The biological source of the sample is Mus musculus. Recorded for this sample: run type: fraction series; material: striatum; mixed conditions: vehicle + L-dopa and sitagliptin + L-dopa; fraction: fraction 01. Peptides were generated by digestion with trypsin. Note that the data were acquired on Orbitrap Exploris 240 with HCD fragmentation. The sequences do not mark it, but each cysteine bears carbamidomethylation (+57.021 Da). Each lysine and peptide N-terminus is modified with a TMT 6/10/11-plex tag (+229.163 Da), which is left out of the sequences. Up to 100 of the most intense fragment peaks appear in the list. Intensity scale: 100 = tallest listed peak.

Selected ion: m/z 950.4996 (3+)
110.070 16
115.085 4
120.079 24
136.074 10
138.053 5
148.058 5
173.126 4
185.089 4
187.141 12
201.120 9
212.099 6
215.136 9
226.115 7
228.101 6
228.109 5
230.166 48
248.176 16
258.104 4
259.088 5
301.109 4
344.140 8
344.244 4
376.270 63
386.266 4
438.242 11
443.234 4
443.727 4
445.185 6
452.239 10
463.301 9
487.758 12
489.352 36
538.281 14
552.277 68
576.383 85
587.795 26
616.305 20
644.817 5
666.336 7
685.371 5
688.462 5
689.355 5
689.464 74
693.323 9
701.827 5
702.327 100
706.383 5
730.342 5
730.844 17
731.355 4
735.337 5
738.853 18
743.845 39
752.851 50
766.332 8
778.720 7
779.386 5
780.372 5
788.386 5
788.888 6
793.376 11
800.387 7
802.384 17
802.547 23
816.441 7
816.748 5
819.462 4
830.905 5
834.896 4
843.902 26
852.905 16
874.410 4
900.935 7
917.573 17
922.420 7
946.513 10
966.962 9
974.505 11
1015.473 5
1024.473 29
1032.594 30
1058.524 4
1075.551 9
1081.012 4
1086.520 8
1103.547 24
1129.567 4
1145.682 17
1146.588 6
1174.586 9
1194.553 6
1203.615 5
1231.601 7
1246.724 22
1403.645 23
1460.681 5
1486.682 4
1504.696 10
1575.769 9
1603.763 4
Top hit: RSASANSAEAGGDTVTLDDILSLK [99%]
Bond coverage: 19 of 23; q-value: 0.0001; Precursor neutral mass: 2848.477 Da
What each peak is:
* 173.126 = internal TV-CO
* 187.141 = internal TL-CO
* 201.120 = internal TV
* 215.136 = internal TL
* 230.166 = whole tag
* 258.104 = internal EAG
* 301.109 = internal AGGD
* 344.140 = internal LDD
* 376.270 = y(1)
* 386.266 = b(1)
* 443.234 = b(7)-H2O²⁺
* 443.727 = b(7)-NH3²⁺
* 445.185 = internal TLDD
* 452.239 = b(7)²⁺
* 487.758 = b(8)²⁺
* 489.352 = y(2)
* 552.277 = b(9)²⁺
* 576.383 = y(3)
* 587.795 = b(10)²⁺
* 616.305 = b(11)²⁺
* 644.817 = b(12)²⁺
* 685.371 = b(5)-NH3
* 689.464 = y(4)
* 693.323 = b(13)-H2O²⁺
* 702.327 = b(13)²⁺
* 743.845 = b(14)-H2O²⁺
* 752.851 = b(14)²⁺
* 793.376 = b(15)-H2O²⁺
* 802.384 = b(15)²⁺
* 802.547 = y(5)
* 816.441 = b(6)
* 843.902 = b(16)-H2O²⁺
* 852.905 = b(16)²⁺
* 900.935 = b(17)-NH3²⁺
* 917.573 = y(6)
* 946.513 = a(8)
* 966.962 = b(18)²⁺
* 974.505 = b(8)
* 1015.473 = b(19)-H2O²⁺
* 1024.473 = b(19)²⁺
* 1032.594 = y(7)
* 1075.551 = a(9)
* 1081.012 = b(20)²⁺
* 1086.520 = b(9)-NH3
* 1103.547 = b(9)
* 1145.682 = y(8)
* 1146.588 = a(10)
* 1174.586 = b(10)
* 1203.615 = a(11)
* 1231.601 = b(11)
* 1246.724 = y(9)
* 1403.645 = b(13)
* 1486.682 = b(14)-H2O
* 1504.696 = b(14)
* 1575.769 = a(15)
* 1603.763 = b(15)